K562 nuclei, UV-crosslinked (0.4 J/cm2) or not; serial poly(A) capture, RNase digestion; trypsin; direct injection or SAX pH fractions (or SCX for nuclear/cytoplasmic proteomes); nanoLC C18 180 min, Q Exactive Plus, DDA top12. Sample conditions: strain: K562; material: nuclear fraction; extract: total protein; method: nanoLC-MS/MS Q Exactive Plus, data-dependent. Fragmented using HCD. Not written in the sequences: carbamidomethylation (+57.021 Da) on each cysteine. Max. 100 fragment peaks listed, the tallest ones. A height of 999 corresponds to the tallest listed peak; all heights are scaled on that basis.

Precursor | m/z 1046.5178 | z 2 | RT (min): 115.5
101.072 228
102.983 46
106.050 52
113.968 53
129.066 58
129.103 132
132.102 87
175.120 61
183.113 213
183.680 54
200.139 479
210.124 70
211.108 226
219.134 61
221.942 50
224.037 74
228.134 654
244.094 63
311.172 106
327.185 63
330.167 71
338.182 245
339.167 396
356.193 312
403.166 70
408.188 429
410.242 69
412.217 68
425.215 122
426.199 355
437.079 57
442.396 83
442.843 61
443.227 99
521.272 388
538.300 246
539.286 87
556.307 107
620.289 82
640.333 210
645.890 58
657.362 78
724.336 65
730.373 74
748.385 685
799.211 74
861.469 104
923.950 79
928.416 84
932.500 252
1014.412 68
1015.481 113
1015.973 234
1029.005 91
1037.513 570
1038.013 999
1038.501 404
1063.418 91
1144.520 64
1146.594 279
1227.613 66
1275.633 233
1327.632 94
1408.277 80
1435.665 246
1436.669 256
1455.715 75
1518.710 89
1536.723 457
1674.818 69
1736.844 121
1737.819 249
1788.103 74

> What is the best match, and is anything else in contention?
- QVQSLTCEVDALKGTNESL - 0.99

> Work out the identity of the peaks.
precursor-17^2 1038.013 | y7 748.385 | b2 228.134 | precursor-18^2 1037.513 | a2 200.139 | y14 1536.723 | b3-17 339.167 | b4-17 426.199 | b3 356.193 | y11 1146.594 | y13 isotope 1436.669 | y9 932.500 | b5-18 538.300 | y13 1435.665 | b3-18 338.182 | y12 1275.633 | a1 101.072 | b2-17 211.108 | b6-17 640.333 | b4-18 425.215 | y16 1736.844 | b5 556.307 | y8 861.469 | b4 443.227 | b12-17 1327.632 | y14-18 1518.710 | b5-17 539.286 | y1 132.102 | b8-18 928.416 | y6 620.289 | y17-18^2 923.950 | b6 657.362 | b13-17 1455.715 | y7-18 730.373 | y3-18 330.167 | b2-18 210.124 | internal NE 244.094 | y2 219.134

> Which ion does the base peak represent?
That peak, m/z 1038.013, is precursor-17^2: the whole peptide after loss of ammonia.